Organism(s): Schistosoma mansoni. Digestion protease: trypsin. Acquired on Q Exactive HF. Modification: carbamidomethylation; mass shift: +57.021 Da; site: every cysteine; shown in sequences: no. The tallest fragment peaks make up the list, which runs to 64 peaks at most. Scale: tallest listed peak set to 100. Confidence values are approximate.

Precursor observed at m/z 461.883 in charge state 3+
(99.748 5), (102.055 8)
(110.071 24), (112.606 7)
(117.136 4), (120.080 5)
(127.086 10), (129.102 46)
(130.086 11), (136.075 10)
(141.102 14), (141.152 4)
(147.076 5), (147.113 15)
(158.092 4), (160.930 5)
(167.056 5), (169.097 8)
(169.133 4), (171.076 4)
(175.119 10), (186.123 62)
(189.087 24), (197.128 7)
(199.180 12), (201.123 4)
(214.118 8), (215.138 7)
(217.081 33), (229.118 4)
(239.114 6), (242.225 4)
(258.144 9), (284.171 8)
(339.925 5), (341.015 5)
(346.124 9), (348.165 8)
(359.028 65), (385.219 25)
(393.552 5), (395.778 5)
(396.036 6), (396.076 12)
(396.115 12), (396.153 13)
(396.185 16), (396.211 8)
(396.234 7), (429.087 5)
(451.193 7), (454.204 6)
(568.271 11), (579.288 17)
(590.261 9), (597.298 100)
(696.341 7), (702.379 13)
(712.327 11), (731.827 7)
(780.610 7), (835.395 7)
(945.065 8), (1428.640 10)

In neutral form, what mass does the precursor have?
Result 1382.627 Da; calc: (m/z − 1.00728) × 3.

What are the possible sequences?
NVSEELDPDTHK
Match probability: 99%
Next best: none

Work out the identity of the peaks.
147.11 → y1
284.17 → y2
385.22 → y3
597.30 → y5
712.33 → y6
214.12 → b2
129.10 → y1-H2O
130.09 → y1-NH3
579.29 → y5-H2O
186.12 → a2
346.12 → int(SEE)
451.19 → int(PDTH)
102.06 → immonium E
110.07 → immonium H